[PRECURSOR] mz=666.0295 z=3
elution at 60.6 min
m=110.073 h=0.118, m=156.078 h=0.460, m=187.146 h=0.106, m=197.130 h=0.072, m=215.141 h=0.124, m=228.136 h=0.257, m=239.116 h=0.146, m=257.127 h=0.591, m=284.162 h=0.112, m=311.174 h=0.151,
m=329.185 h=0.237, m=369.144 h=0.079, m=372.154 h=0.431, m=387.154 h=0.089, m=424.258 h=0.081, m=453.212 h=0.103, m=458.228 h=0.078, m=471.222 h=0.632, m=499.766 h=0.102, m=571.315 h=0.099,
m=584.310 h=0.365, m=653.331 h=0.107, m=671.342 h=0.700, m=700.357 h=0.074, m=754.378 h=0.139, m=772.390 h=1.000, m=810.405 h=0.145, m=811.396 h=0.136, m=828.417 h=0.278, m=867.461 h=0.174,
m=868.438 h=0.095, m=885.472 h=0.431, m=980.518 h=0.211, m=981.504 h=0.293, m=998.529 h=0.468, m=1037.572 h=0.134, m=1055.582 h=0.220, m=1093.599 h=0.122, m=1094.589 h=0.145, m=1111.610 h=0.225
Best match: INTLEEQLGLLTSIVDTH 0.99
Mods: none; Calculated monoisotopic mass: 1995.0524 Da; Mass error: +7.1 ppm; Backbone bonds with an ion: 15 of 17; Protein: GRAM domain-containing protein 2B (GRAMD2B, Q96HH9); Protein positions: 368-385; Observed mass: 1995.067 Da; Order taken from the database: I1-N2, L4-E5
Explained peaks: 110.073 immonium H, 156.078 y1, 187.146 int. TL-CO, 197.130 int. TL-H2O, 215.141 int. TL, 228.136 b2, 239.116 y2-H2O, 257.127 y2, 311.174 b3-H2O, 329.185 b3, 369.144 int. EEQ-H2O, 372.154 y3, 387.154 int. EEQ, 424.258 b4-H2O, 453.212 y4-H2O, 458.228 int. NTLE, 471.222 y4, 571.315 b5, 584.310 y5, 653.331 y6-H2O, 671.342 y6, 700.357 b6, 754.378 y7-H2O, 772.390 y7, 810.405 b7-H2O, 811.396 b7-NH3, 828.417 b7, 867.461 y8-H2O, 885.472 y8, 980.518 b9-H2O, 981.504 b9-NH3, 998.529 b9, 1037.572 y10-H2O, 1055.582 y10, 1093.599 b10-H2O, 1094.589 b10-NH3, 1111.610 b10

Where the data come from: Biological source: Homo sapiens. Fragmentation mode: HCD.